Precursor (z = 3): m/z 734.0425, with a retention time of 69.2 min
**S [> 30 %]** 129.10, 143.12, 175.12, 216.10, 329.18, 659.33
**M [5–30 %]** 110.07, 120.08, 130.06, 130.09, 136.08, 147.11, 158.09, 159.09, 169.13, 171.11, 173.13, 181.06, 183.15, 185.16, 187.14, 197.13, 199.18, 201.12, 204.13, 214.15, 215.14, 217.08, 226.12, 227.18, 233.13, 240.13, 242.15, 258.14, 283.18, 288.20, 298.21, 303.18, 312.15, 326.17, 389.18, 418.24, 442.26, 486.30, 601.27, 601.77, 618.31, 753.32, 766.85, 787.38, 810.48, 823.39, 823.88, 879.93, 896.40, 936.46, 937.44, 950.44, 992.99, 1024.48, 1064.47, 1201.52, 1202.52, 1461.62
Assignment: SQLLLLAC(cam)VHN(deam)YQPC(cam)VQR [90%]
Elemental formula: C95H154N28O28S2 | Calculated monoisotopic mass: 2199.0929 Da | Intensity explained: 50% | Source protein: Endoplasmic reticulum aminopeptidase 1 (ERAP1, Q9NZ08) | Protein positions: 729-746 | Organism: Homo sapiens | Precursor neutral mass: 2199.106 Da
Marked peaks:
- 110.07: immonium H
- 136.08: immonium Y
- 158.09: y1-NH3+
- 175.12: y1+
- 199.18: internal-LL-CO
- 214.15: internal-QL-CO
- 216.10: b2+
- 226.12: internal-QP
- 227.18: internal-LL
- 242.15: internal-QL
- 298.21: internal-LLA
- 303.18: y2+
- 312.15: b3-NH3+
- 329.18: b3+
- 389.18: internal-YQP
- 442.26: b4+
- 601.77: y9++
- 659.33: y5+
- 766.85: y12++
- 787.38: y6+
- 823.39: y13++
- 879.93: y14++
- 936.46: y15++
- 950.44: y7+
- 992.99: y16++
- 1202.52: y9+
- 1461.62: y11+

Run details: Sample source (organism): Homo sapiens. The sample: clinical group: histologically normal; time: adult; material: retina; extract: SDS-PAGE gel protein fractionation; method: gel fractionation, LTQ Orbitrap Elite; fraction: 07. The proteins had been digested by trypsin. Precursor fragmentation: HCD.